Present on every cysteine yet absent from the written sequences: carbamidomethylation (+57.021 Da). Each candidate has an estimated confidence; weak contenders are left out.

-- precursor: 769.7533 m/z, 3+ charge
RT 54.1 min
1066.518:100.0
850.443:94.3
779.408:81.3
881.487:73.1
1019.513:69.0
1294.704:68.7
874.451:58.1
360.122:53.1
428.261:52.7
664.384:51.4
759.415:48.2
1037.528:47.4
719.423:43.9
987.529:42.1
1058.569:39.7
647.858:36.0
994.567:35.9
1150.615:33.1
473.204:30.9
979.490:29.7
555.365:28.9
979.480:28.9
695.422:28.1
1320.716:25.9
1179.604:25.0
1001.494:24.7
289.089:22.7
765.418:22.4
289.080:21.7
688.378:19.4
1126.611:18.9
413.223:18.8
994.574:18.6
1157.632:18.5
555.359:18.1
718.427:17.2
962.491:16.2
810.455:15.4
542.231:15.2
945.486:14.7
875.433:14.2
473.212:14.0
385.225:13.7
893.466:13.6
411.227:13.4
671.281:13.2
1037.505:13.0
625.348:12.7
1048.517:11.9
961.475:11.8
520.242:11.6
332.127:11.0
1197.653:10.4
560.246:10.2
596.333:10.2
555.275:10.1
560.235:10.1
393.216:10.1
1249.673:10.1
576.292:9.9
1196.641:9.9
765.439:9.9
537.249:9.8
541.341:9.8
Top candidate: QPVTEPLQSGIVAIDAM(ox)IPVGR (confident)
Formula: C101H171N27O32S
Theoretical neutral mass: 2306.2304 Da
Bonds covered: 13 of 21
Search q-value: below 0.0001
Protein match: ATP synthase subunit alpha (atpA, A0A3M7L6V7)
Organism: Chryseobacterium nematophagum
Neutral mass: 2306.238 Da
Residues the ladder does not order: Q1-E5, P6-L7, P19-R22
Matched peaks:
1019.513,b10-18
874.451,y8
428.261,y4
664.384,y13^2
759.415,y7
1037.528,b10
987.529,y9
1058.569,y10
994.567,y10-64
1150.615,b11
695.422,y7-64
1320.716,b13
765.418,b7
688.378,y6
1157.632,y11
962.491,b9-18
893.466,b8
411.227,y4-17
555.275,b5
1249.673,b12
541.341,y5
Further peaks fit a co-eluting peptide: EIPAMIYYPVALR, 2+, precursor 768.42. Ions: y5 555.359, y6 718.427, y7 881.487, y8 994.574

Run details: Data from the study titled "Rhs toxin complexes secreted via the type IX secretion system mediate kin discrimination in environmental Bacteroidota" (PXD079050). The sample is from Chryseobacterium nematophagum. Sample details: material: culture supernatant (secreted proteins); time: overnight culture; extract: TCA precipitation. Proteins were cut into peptides with trypsin. The data come from timsTOF HT.